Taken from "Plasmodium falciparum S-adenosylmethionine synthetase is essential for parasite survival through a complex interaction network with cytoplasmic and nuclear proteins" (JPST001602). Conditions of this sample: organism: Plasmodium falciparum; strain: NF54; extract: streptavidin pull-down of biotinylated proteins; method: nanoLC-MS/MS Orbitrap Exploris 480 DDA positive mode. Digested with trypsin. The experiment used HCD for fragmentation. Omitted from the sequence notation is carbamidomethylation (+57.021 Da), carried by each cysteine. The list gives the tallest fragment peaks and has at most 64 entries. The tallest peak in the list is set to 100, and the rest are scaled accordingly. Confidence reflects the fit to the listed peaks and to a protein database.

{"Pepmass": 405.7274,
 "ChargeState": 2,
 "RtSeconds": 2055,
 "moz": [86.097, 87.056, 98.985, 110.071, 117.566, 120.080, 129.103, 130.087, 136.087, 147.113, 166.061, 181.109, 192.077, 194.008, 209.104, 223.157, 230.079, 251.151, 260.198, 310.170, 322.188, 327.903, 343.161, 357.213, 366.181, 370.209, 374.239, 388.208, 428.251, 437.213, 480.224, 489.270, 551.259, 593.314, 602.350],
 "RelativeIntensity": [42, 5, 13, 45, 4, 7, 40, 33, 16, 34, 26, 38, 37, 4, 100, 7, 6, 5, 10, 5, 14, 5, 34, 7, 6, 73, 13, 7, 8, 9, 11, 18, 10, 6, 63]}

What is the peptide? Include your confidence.
AHLDNLK
Estimated probability: 0.99

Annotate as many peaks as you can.
mz,ion
86.097,immonium L/I
87.056,immonium N
110.071,immonium H
129.103,y1-H2O
130.087,y1-NH3
147.113,y1
181.109,a2
209.104,b2
223.157,internal HL-CO
230.079,internal DN
251.151,internal HL
260.198,y2
322.188,b3
343.161,internal LDN
357.213,y3-NH3
366.181,internal HLD
370.209,y6++
374.239,y3
437.213,b4
480.224,internal HLDN
489.270,y4
551.259,b5
602.350,y5